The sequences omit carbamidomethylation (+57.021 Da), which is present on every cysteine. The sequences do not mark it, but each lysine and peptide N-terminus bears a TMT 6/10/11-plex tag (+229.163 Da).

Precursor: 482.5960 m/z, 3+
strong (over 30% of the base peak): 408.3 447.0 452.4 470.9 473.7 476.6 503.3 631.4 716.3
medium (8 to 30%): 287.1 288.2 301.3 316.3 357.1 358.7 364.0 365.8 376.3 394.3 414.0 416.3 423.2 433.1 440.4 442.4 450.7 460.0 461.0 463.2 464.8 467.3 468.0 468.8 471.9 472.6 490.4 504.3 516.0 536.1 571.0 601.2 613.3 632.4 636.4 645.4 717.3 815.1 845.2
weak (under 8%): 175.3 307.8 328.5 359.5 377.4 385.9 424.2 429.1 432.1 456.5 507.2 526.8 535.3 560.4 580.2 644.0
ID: NWADVQSQLR
Match probability: 99%
Other possibilities: none close
Elemental formula: C60[13C]4H101N18[15N]O19 | Theoretical neutral mass: 1444.7626 Da | Matched intensity: 39% | Bonds covered: 7 of 9 | Protein match: Protein transport protein Sec23B (SEC23B, Q15437) | Protein positions: 504-513 | Taxon: Homo sapiens | Neutral mass: 1444.766 Da
Peak labels:
175.3,y1
288.2,y2
316.3,y5 2+ or a1
365.8,y6 2+
408.3,b5 2+
416.3,y3
423.2,y7 2+
472.6,b6 2+
476.6,precursor-H2O 3+
503.3,y4
504.3,y4 M+1
516.0,b7 2+
571.0,b8-H2O 2+
601.2,b3
631.4,y5
632.4,y5 M+1
636.4,b9 2+
716.3,b4
717.3,b4 M+1

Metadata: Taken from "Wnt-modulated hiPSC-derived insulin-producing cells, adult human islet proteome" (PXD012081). Taxon: Homo sapiens. Recorded for this sample: run type: fraction series; material: hiPSC-derived pancreatic endocrine cells and adult pancreatic islets (mixed in TMT pool); extract: basic pH reversed-phase peptide fraction. Protein cleavage by trypsin. Spectra were acquired by CID fragmentation; the instrument was Orbitrap Fusion. Fragment masses are of low resolution, good to about 0.5 m/z.